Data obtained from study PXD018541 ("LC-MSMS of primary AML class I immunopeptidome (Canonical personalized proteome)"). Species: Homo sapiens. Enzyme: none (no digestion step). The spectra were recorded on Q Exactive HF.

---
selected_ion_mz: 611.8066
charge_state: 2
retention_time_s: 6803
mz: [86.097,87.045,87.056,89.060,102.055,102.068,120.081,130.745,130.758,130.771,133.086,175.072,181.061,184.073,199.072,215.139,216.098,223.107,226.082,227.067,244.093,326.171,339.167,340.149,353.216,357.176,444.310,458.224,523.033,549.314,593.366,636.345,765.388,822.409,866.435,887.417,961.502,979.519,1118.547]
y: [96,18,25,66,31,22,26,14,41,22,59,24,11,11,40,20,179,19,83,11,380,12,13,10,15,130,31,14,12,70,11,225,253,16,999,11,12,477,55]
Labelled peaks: 223.11 -> y2 +GF | 549.31 -> y5 +GRI | 636.35 -> y6 +S | 765.39 -> y7 +E | 866.44 -> y8 +T | 979.52 -> y9 +I | 244.09 -> b2 +NE | 357.18 -> b3 +I | 458.22 -> b4 +T | 887.42 -> b8 | 961.50 -> y9-H2O | 226.08 -> b2-H2O | 227.07 -> b2-NH3 | 339.17 -> b3-H2O | 340.15 -> b3-NH3 | 87.06 -> a1 | 216.10 -> a2 | 215.14 -> internal IT | 86.10 -> immonium L/I | 102.06 -> immonium E | 120.08 -> immonium F
Proposed sequence: NEITESGRIGF, probability 99%
Modified residues: none; Calculated mass: 1221.5990 Da; Precursor mass error: -0.3 ppm; Explained intensity: 87%; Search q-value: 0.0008; Source protein: Integrin beta-2 (ITGB2, P05107); Residues whose order the peaks leave open: N1-E2, G7-R8, G10-F11